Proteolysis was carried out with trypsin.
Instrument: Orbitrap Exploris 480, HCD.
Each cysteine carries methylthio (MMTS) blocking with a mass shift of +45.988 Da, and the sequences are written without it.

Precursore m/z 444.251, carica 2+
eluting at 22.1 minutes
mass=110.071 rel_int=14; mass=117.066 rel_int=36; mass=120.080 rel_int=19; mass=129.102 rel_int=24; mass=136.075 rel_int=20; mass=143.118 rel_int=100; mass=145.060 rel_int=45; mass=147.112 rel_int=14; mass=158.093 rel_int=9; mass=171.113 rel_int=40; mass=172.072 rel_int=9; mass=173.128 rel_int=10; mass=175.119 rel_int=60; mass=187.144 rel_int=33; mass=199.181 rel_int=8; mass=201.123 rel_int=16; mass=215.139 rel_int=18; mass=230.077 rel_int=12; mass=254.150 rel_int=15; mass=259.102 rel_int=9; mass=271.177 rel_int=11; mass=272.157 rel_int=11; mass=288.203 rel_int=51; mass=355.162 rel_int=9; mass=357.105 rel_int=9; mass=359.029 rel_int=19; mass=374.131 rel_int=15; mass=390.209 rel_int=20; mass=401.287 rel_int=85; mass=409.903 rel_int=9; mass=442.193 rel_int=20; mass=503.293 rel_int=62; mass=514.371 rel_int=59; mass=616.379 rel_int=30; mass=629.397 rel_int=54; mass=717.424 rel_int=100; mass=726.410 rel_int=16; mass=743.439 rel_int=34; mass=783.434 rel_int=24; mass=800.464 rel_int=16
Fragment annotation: y(1) +R = 175.119, y(2) +L = 288.203, y(3) +I = 401.287, y(4) +L = 514.371, y(5) +D = 629.397, y(6) +N = 743.439, y(7) +G = 800.464, b(2) +SG = 145.060, b(3) +N = 259.102, b(4) +D = 374.131, y(1)-NH3 = 158.093, y(2)-NH3 = 271.177, y(6)-NH3 = 726.410, y(7)-NH3 = 783.434, b(4)-NH3 = 357.105, a(2) = 117.066, int(GN) = 172.072, int(ND) = 230.077
Shortlist: {"SGNDLILR": "99%"}
PTMs: none | Elemental formula: C37H66N12O13 | Theoretical neutral mass: 886.4872 Da | Matched intensity: 48% | Bonds covered: 7 of 7 | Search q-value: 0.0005 | Residues the ladder does not order: none